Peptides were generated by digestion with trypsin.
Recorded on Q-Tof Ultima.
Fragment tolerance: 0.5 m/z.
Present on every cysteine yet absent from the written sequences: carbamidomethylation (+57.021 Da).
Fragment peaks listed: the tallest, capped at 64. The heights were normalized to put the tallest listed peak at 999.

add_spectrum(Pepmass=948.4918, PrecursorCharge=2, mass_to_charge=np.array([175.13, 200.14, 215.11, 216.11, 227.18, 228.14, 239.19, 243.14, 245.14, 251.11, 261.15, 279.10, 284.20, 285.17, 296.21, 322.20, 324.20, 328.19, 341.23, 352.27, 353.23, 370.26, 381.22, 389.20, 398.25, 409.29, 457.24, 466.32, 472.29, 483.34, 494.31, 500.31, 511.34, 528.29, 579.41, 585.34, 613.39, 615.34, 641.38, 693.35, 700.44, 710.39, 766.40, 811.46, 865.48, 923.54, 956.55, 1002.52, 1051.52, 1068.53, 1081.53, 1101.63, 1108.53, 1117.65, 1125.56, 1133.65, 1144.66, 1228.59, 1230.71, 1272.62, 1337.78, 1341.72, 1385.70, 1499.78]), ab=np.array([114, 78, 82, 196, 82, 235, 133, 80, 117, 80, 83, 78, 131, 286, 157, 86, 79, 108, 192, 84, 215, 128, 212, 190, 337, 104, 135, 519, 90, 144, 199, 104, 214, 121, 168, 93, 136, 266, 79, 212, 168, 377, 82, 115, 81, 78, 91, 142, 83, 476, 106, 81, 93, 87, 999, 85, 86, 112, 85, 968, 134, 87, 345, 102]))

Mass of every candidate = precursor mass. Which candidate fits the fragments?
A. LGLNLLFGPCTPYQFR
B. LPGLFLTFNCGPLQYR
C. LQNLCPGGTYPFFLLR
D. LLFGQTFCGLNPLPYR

A, that is, LGLNLLFGPCTPYQFR.

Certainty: 99%
Annotated peaks:
175.13  y1
322.20  y2
613.39  y4
710.39  y5
811.46  y6
1068.53  y8
1125.56  y9
1272.62  y10
1385.70  y11
284.20  b3
398.25  b4
511.34  b5
1051.52  y8-NH3
1108.53  y9-NH3
381.22  b4-NH3
494.31  b5-NH3
370.26  a4
483.34  a5
693.35  y5-NH3 or y11^2+